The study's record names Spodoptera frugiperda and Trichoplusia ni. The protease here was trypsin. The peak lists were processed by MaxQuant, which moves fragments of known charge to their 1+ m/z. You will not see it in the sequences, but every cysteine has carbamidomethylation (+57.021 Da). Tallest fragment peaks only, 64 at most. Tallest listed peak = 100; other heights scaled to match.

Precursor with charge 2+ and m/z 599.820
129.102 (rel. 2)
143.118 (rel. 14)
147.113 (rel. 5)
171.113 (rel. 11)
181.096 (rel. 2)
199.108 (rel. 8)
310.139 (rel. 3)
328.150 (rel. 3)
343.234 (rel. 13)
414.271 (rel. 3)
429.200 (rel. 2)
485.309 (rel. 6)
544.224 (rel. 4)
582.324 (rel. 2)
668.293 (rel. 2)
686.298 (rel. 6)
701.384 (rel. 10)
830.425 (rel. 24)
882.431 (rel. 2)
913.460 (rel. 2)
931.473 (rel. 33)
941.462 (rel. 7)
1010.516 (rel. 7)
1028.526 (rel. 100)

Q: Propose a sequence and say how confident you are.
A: AVPTETDAAPVK (99%)

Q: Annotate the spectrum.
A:
147.11	y1
343.23	y3
414.27	y4
485.31	y5
701.38	y7
830.43	y8
931.47	y9
1028.53	y10
171.11	b2
129.10	y1-H2O
582.32	y6-H2O
913.46	y9-H2O
1010.52	y10-H2O
143.12	a2
181.10	PT-H2O internal
199.11	PT internal
310.14	PTE-H2O internal
328.15	PTE internal
429.20	PTET internal
544.22	PTETD internal

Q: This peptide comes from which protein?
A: Uncharacterized protein LOC113498760 (LOC113505298, A0A7E5WTX1, Trichoplusia ni), residues 25 to 36.